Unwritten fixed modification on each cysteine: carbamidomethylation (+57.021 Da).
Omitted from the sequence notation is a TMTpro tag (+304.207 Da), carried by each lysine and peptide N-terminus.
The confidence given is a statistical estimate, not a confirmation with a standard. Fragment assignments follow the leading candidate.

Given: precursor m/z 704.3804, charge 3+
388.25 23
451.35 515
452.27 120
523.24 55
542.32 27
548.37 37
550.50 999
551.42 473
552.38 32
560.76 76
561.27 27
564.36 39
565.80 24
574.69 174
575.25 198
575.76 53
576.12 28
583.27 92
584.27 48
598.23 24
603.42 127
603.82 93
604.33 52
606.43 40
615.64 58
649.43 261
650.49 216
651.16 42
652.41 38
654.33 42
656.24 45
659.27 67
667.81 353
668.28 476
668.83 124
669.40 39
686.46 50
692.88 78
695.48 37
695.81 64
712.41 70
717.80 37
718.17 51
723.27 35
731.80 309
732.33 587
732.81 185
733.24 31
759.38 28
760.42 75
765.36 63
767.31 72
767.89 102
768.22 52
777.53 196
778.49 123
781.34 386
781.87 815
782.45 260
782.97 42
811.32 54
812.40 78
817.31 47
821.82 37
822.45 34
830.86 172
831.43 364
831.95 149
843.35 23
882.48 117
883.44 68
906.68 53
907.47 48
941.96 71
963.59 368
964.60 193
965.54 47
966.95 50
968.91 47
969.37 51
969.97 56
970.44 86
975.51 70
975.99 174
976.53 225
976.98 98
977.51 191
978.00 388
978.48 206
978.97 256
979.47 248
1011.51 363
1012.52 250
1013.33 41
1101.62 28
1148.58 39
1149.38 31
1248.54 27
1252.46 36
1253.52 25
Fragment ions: y1+ +K = 451.35, y2+ +V = 550.50, y3+ +V = 649.43, y4+ +Q = 777.53, y6+ +GE = 963.59, b2+ +YD = 583.27, b3+ +E = 712.41, b5+ +VA = 882.48, b6+ +E = 1011.51, b7+ +H = 1148.58, b7++ = 575.25, b8++ +G = 603.42, b9++ +E = 668.28, b10++ +Q = 732.33, b11++ +V = 781.87, b12++ +V = 830.86, y1+ iso1 = 452.27, y2+ iso1 = 551.42, y4+ iso1 = 778.49, b5+ iso1 = 883.44, y6+ iso1 = 964.60, b6+ iso1 = 1012.52, b7+ iso1 = 1149.38
Matches: {"YDEVAEHGEQVVK": "99%"}
Molecular formula: C81[13C]14H149N19[15N]4O30
Backbone bonds with an ion: 10 of 12
Protein match: Heparin binding hemagglutinin HbhA (KY5_3754c, A0A291QAW6)
Residues: 119-131

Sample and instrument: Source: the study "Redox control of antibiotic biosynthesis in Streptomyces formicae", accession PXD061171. Source species: Streptomyces formicae. Sample details: material: whole-cell biomass; medium: SFM agar; time: 5 days growth. Proteins were cut into peptides with trypsin. Acquisition: CID on Orbitrap Eclipse. Low-resolution MS/MS; allow 0.5 m/z on fragment masses.